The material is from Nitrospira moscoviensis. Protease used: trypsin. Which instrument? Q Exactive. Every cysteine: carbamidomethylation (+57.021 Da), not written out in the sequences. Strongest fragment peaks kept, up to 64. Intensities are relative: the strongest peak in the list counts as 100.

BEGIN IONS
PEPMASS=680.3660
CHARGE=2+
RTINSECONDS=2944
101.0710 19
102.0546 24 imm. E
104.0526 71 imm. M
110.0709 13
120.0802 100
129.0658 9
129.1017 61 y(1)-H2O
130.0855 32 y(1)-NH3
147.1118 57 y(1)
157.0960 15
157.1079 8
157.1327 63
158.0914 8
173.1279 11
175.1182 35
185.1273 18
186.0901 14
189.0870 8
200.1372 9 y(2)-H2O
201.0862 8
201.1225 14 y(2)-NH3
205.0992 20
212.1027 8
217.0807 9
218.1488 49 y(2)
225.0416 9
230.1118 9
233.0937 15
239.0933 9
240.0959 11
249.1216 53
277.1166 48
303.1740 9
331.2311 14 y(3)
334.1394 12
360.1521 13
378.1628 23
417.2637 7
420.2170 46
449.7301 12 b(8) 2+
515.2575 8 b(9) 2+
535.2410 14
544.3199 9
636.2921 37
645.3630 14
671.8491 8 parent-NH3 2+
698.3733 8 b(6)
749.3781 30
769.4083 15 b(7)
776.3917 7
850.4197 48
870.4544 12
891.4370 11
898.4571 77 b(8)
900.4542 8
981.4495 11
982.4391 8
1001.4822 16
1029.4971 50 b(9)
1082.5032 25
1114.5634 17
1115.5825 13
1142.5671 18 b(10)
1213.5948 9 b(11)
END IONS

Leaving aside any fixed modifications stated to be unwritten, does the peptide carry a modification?
Nope.

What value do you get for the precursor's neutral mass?
The value is 1358.717 Da, the product of (m/z − 1.00728) and 2.

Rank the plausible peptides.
{"RPTTELAEMLAK": "99%"}
Probably co-isolated: FETMTLTDSTGR (2+, m/z 679.81): 175.1182 is y(1) | 277.1166 is b(2) | 378.1628 is b(3) | 420.2170 is y(4) | 535.2410 is y(5) | 636.2921 is y(6) | 749.3781 is y(7) | 850.4197 is y(8) | 1082.5032 is y(10)